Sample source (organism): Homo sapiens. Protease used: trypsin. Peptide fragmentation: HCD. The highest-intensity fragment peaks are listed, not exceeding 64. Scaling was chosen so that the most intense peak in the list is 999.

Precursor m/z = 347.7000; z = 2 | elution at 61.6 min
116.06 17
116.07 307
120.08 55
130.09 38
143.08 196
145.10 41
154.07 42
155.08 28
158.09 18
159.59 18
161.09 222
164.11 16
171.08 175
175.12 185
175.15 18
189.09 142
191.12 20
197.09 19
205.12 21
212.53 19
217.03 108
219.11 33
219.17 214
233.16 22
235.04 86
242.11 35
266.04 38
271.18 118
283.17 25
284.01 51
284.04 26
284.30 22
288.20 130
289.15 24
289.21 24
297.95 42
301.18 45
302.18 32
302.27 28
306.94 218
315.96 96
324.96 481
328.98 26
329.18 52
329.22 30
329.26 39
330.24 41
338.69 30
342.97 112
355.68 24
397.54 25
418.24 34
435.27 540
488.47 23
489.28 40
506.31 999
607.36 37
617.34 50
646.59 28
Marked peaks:
120.08	imm(F)
158.09	y1-NH3+
161.09	a2+
171.08	b2-H2O+
175.12	y1+
189.09	b2+
191.12	int AF-CO
219.11	int AF
242.11	b3-H2O+
271.18	y2-NH3+
288.20	y2+
338.69	prec-H2O++
418.24	y3-NH3+
435.27	y3+
489.28	y4-NH3+
506.31	y4+
607.36	y5+
Candidate: STAFLR
Chance of being right: 90%
Mods: none
Molecular formula: C31H51N9O9
Theoretical neutral mass: 693.3810 Da
Protein: Regenerating islet-derived protein 3-alpha (REG3A, Q06141)
Location: 152-157
Species: Homo sapiens
Observed mass: 693.385 Da